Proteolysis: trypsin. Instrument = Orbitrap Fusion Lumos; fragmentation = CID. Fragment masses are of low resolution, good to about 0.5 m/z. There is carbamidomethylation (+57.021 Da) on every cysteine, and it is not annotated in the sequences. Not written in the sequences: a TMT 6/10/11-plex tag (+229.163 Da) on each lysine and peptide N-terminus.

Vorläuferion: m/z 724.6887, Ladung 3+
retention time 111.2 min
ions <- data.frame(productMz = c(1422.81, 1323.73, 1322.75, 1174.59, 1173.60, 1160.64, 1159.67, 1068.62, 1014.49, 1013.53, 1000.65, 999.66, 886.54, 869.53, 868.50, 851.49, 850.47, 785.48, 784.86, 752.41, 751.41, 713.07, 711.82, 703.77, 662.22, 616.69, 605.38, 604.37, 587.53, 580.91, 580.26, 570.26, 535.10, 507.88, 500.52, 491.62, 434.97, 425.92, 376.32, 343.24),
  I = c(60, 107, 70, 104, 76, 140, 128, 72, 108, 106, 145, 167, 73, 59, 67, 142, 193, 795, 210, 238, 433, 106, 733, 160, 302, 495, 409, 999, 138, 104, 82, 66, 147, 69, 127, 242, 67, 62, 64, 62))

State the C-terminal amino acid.
R, that is, arginine.

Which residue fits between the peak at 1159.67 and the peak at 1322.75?
Observed difference: 163.08. Matching residue: tyrosine (Y). Residue mass: 163.06.

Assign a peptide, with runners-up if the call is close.
1. IPDTETLCYVM[Oxidation]PSSSAR, probability 99%

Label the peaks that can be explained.
343.24 (b1), 376.32 (y7^2), 425.92 (y8^2), 500.52 (b7^2), 580.26 (b8^2), 587.53 (y10^2), 604.37 (y6), 605.38 (y6 13C), 662.22 (b9^2), 711.82 (b10^2), 751.41 (y7), 752.41 (y7 13C), 784.86 (b11^2), 785.48 (b5), 850.47 (y8), 886.54 (b6), 999.66 (b7), 1013.53 (y9), 1159.67 (b8), 1173.60 (y10), 1322.75 (b9)